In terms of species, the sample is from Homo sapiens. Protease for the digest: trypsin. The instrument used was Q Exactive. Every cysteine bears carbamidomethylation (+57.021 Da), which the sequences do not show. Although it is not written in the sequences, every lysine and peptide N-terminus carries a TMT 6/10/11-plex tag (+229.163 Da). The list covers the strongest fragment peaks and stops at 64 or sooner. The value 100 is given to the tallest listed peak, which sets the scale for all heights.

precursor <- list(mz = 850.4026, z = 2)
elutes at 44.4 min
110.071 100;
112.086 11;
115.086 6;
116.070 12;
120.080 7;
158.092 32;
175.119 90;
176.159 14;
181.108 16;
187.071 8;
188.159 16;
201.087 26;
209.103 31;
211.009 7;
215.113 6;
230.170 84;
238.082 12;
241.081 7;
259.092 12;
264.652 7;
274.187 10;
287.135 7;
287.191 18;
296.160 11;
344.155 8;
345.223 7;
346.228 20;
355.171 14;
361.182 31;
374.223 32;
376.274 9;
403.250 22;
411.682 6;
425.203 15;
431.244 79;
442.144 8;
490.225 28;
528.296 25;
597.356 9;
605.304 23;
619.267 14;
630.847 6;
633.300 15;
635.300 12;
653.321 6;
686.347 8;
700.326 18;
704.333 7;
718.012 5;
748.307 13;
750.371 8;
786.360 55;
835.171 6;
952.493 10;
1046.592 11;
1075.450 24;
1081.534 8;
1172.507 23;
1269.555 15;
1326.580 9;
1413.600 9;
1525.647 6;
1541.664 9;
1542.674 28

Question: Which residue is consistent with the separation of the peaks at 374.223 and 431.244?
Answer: Between the peaks lies a gap of 57.021, matching glycine (G), for which the residue mass is 57.021.

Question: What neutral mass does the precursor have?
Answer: Using (m/z − 1.00728) × 2, the mass is 1698.791 Da.

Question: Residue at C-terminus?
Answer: R, that is, arginine.

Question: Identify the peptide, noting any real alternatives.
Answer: GSGPPPTEEEEGER
Conf.: 99%

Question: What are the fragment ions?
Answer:
175.119  y1
361.182  y3
490.225  y4
619.267  y5
748.307  y6
1075.450  y9
1172.507  y10
1269.555  y11
1326.580  y12
1413.600  y13
287.191  b1
374.223  b2
431.244  b3
528.296  b4
952.493  b8
1081.534  b9
158.092  y1-NH3
287.135  y2-NH3
344.155  y3-NH3
346.228  a2
403.250  a3
187.071  int EG
241.081  int EE-H2O
259.092  int EE
296.160  int PPT
425.203  int PPTE
112.086  immonium R-NH3
230.170  cleaved tag

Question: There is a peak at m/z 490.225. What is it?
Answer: mz=490.225; ion=y4; description=the last 4 residues (EGER), charge 1+

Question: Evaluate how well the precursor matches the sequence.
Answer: Calc. m/z 850.4023, error +0.4 ppm.

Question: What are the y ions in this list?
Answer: y1, y3, y4, y5, y6, y9, y10, y11, y12 and y13.